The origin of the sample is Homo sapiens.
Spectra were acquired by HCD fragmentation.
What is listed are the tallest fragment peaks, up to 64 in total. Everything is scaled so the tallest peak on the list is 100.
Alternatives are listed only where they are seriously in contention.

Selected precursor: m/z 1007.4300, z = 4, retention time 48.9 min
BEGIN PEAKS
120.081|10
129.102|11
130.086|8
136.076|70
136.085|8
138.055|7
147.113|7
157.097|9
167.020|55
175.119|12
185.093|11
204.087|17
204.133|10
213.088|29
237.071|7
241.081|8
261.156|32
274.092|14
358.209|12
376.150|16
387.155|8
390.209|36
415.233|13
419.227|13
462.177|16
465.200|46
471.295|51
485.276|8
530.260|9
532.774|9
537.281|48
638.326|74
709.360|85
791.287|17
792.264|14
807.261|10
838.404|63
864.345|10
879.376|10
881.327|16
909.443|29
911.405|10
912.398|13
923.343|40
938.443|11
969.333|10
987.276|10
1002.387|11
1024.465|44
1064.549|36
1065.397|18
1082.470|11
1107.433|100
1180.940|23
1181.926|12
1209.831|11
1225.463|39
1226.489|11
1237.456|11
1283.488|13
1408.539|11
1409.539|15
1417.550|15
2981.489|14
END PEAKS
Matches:
#1 QKAC(+57.02)GSGGRC(+57.02)AVLGLC(+57.02)C(+57.02)SPDGC(+57.02)HADPAC(+57.02)DAEATFSQR: weak, 60%
Peak labels: y6 at 709.360, y5 at 638.326, y7 at 838.404, y4 at 537.281, y9 at 1024.465, y3 at 390.209, y8 at 909.443, y1 at 175.119, b2-H2O(2+) at 120.081